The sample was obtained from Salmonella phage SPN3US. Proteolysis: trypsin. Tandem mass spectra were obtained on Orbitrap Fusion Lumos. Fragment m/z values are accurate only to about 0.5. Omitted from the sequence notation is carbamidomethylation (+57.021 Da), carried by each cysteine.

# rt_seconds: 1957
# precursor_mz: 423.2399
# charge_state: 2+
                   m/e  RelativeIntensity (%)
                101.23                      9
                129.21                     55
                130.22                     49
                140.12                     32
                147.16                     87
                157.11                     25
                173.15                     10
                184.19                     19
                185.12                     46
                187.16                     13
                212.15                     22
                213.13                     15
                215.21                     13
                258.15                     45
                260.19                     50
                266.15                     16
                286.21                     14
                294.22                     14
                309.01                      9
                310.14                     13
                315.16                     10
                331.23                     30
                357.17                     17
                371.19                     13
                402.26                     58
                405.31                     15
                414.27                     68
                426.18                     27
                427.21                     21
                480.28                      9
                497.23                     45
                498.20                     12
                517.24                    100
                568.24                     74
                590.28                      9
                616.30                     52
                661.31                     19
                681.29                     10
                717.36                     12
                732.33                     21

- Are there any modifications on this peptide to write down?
  No, none to report.

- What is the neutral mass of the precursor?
  From (m/z − 1.00728) × 2 we get 844.465 Da.

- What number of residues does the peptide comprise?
  8 amino acid residues.

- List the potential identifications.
  1) QTVDAALK (very high, 99%)

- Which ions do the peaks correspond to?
  y1 at 147.16, b2-H2O at 212.15, y2 at 260.19, y3 at 331.23, y4 at 402.26, precursor-H2O^2+ at 414.27, b4-H2O at 426.18, b5-H2O at 497.23, y5 at 517.24, b6-H2O at 568.24, y6 at 616.30, b7-H2O at 681.29, y7 at 717.36